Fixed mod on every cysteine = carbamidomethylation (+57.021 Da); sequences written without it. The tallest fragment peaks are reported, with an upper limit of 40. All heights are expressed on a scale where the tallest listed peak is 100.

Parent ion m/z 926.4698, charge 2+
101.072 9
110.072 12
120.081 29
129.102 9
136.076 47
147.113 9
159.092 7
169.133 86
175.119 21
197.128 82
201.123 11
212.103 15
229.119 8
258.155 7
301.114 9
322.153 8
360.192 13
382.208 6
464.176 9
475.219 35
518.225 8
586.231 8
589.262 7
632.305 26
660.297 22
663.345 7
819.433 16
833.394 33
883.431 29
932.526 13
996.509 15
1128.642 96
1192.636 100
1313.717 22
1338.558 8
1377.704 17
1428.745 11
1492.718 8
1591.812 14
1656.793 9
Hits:
* PVYDGGAPVIGYLVEM[Oxidation]R (prob. 99%)
Mods: oxidation on M16; Chemical formula: C84H130N20O25S; Mass error: +0.7 ppm; Share of listed intensity explained: 80%; Protein: Titin isoform X1 (ttn.2, A0AC58GHF7); Protein positions: 17213-17229
Peak identities:
101.072 9 none
110.072 12 none
120.081 29 none
129.102 9 none
136.076 47 Imm-Y
147.113 9 none
159.092 7 none
169.133 86 a2
175.119 21 y1
197.128 82 b2
201.123 11 int(VE-CO)
212.103 15 none
229.119 8 int(VE)
258.155 7 y2-CH4SO
301.114 9 int(DGGA)
322.153 8 y2
360.192 13 b3
382.208 6 none
464.176 9 none
475.219 35 b4
518.225 8 none
586.231 8 none
589.262 7 b6
632.305 26 a7
660.297 22 b7
663.345 7 y5
819.433 16 y7-CH4SO
833.394 33 none
883.431 29 y7
932.526 13 none
996.509 15 y8
1128.642 96 y10-CH4SO
1192.636 100 y10
1313.717 22 y13-CH4SO
1338.558 8 none
1377.704 17 y13
1428.745 11 y14-CH4SO
1492.718 8 y14
1591.812 14 y15-CH4SO
1656.793 9 none

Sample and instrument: This sample is of Danio rerio origin. Conditions of this sample: material: larval heads. The digesting enzyme was trypsin. Data acquired on Q Exactive. Multiply charged fragments may be listed at their singly charged m/z, since the data were charge-deconvoluted.